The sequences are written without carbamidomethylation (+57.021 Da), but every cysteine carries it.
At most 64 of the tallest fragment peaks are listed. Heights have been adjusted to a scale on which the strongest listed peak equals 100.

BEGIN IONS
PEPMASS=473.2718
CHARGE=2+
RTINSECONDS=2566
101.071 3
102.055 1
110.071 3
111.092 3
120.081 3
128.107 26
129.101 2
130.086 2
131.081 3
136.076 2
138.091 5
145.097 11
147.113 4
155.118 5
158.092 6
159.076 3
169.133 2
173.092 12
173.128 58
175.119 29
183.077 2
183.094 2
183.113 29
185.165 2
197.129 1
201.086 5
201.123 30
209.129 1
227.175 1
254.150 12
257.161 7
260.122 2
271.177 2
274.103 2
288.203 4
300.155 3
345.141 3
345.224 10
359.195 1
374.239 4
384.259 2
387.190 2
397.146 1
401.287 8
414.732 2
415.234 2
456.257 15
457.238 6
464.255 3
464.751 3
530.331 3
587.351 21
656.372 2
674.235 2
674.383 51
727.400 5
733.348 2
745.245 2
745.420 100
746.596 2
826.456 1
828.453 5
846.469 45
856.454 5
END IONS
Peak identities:
175.12 → y1 +R
288.20 → y2 +L
401.29 → y3 +I
530.33 → y4 +E
587.35 → y5 +G
674.38 → y6 +S
745.42 → y7 +A
846.47 → y8 +T
201.12 → b2 +VT
359.20 → b4 +AS
158.09 → y1-NH3
271.18 → y2-NH3
384.26 → y3-NH3
656.37 → y6-H2O
828.45 → y8-H2O
414.73 → y8-H2O++
183.11 → b2-H2O
254.15 → b3-H2O
173.13 → a2
131.08 → internal AS-CO
145.10 → internal TA-CO
159.08 → internal AS
173.09 → internal TA
227.18 → internal IL
260.12 → internal TAS
274.10 → internal SGE
300.16 → internal GEI
345.14 → internal ASGE
387.19 → internal SGEI
102.06 → imm. E
415.23 → y8-H2O++ M+1
Leading candidate: VTASGEILR
Est. probability: 99%
Molecular formula: C40H72N12O14; Calculated monoisotopic mass: 944.5291 Da; Precursor mass error: -0.1 ppm; Bonds covered: 8 of 8; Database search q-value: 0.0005; Protein match: MD-2-related lipid-recognition domain-containing protein (RvY_03213-1, A0A1D1UWP6); Residues: 110-118; Protein's organism: Ramazzottius varieornatus; Measured neutral mass: 944.529 Da

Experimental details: The study covers Ramazzottius varieornatus and Hypsibius exemplaris. The digestion used trypsin. Spectra were acquired by HCD fragmentation; the instrument was Orbitrap Exploris 480.